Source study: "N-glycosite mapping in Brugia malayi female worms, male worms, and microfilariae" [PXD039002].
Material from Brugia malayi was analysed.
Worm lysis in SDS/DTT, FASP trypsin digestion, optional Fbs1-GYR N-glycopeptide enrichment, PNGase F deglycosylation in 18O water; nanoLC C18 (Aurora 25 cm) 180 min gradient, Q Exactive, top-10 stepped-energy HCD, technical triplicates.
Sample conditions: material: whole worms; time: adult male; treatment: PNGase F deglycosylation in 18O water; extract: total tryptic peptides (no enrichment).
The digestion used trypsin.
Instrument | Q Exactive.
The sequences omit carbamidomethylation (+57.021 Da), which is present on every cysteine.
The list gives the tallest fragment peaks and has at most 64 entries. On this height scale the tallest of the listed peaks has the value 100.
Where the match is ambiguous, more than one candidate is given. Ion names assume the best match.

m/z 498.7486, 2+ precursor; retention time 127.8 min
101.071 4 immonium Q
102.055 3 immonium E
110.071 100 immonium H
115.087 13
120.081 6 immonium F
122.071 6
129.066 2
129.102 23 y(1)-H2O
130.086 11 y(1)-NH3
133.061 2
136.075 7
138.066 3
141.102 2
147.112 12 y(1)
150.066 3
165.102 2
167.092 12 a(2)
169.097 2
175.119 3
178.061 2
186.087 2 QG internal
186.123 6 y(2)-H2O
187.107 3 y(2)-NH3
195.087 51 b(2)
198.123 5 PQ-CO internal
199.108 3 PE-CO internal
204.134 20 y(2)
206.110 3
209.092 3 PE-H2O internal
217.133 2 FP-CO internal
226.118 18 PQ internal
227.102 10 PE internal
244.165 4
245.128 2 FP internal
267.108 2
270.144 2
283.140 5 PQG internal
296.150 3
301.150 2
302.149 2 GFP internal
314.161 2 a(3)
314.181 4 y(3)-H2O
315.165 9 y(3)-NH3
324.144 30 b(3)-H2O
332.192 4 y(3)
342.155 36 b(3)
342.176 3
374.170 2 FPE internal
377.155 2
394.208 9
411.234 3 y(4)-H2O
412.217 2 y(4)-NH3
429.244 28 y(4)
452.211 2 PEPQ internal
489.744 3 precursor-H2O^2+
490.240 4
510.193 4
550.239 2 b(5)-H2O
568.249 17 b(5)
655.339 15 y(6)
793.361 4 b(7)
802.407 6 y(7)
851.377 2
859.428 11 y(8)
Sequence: HGFPEPQGK
Probability correct: 0.99
Also possible: none close
Elemental formula: C45H65N13O13; Error: +0.2 ppm; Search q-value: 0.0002